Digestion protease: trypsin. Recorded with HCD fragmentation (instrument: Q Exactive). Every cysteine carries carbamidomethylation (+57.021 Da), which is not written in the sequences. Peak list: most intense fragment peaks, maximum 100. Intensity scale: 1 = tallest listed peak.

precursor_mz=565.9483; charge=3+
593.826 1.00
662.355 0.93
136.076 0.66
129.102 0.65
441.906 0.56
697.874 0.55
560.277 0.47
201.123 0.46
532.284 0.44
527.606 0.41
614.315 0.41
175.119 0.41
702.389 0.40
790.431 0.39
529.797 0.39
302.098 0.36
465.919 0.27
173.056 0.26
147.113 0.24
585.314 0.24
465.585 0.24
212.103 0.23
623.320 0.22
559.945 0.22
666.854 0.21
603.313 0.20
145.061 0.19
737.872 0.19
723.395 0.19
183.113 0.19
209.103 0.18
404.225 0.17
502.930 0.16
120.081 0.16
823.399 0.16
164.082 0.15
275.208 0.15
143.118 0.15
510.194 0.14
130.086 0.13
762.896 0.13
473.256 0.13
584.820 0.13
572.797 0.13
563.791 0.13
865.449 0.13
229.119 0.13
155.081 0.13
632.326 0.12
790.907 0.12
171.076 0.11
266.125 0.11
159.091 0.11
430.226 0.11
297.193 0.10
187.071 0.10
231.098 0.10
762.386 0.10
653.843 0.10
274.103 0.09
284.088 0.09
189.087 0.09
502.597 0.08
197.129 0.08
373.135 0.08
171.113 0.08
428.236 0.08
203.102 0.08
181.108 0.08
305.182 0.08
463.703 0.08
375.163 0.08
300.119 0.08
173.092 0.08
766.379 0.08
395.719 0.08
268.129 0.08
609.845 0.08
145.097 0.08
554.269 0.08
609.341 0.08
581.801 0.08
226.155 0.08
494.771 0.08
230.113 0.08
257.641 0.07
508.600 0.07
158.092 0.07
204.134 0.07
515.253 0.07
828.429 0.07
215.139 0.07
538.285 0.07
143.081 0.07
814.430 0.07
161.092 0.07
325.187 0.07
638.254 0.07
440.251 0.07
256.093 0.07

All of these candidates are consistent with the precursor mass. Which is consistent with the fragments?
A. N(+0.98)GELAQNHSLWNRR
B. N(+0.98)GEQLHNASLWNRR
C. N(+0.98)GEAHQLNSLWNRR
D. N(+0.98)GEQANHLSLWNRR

C, N(+0.98)GEAHQLNSLWNRR. The b and y ions that match come to 6 for A, 6 for B, 12 for C and 6 for D.

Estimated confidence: 0.99
Annotation: {"a(2)": 145.061, "y(1)-NH3": 158.092, "immonium W": 159.091, "b(2)": 173.056, "y(1)": 175.119, "a(3)": 274.103, "b(3)-H2O": 284.088, "b(3)": 302.098, "b(4)": 373.135, "y(3)-NH3": 428.236, "y(11)^3+": 465.585, "y(11)^3+ 13C": 465.919, "y(7)^2+": 473.256, "y(12)^3+": 508.600, "b(5)": 510.194, "y(13)^3+": 527.606, "y(8)^2+": 529.797, "p-H2O^3+": 559.945, "p-NH3^3+": 560.277, "y(9)-H2O^2+": 584.820, "y(9)-NH3^2+": 585.314, "y(9)^2+": 593.826, "y(4)-NH3": 614.315, "b(6)": 638.254, "y(10)-NH3^2+": 653.843, "y(10)^2+": 662.355, "y(11)^2+": 697.874, "y(13)^2+": 790.907, "y(6)-NH3": 814.430}